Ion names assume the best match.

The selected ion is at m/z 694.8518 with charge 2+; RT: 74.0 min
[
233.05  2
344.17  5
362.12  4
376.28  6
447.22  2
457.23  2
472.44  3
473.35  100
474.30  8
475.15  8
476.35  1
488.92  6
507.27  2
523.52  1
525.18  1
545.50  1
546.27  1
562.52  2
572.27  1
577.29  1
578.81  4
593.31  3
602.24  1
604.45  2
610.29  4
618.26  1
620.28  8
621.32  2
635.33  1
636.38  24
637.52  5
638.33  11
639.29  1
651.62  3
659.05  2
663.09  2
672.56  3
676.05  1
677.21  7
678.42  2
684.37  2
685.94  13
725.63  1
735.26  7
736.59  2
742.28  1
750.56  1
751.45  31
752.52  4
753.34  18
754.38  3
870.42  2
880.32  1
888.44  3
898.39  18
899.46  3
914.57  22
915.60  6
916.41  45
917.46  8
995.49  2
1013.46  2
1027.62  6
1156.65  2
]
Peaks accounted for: 376.28 is y(1); 473.35 is y(2); 636.38 is y(3); 751.45 is y(4); 914.57 is y(5); 1027.62 is y(6); 578.81 is y(7)^2; 362.12 is b(3); 475.15 is b(4); 638.33 is b(5); 753.34 is b(6); 916.41 is b(7); 1013.46 is b(8); 344.17 is b(3)-18; 620.28 is b(5)-18; 735.26 is b(6)-18; 898.39 is b(7)-18; 610.29 is a(5); 888.44 is a(7); 685.94 is precursor-18^2; 474.30 is y(2) M+1; 476.35 is b(4) M+1; 621.32 is b(5)-18 M+1; 637.52 is y(3) M+1; 639.29 is b(5) M+1; 752.52 is y(4) M+1; 754.38 is b(6) M+1; 899.46 is b(7)-18 M+1; 915.60 is y(5) M+1; 917.46 is b(7) M+1
Matches: {"MTELYDYPK[+229.1629]": "almost certain, 99%"}
Calculated mass: 1387.6896 Da; Mass error: -0.4 ppm; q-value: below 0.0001; Organism: Homo sapiens; Order taken from the database: M1-T2

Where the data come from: Sample from Homo sapiens. Chemoproteomic target identification for a tau-aggregate clearing compound: SH-SY5Y cells were treated with photoaffinity/alkyne probe compounds with or without excess competitor compound, and probe-labelled proteins were enriched and quantified by TMT multiplexing. The study aims to find the protein targets (e.g. ER thioredoxin-domain proteins) that mediate tau aggregate clearance. Sample details: strain: SH-SY5Y; material: cell lysate; extract: streptavidin enrichment of probe-labelled proteins. Peptides were generated by digestion with trypsin. The mass spectrometer used was Orbitrap Fusion Lumos, with CID as the fragmentation method. The fragment scans are low resolution (about ±0.5 m/z).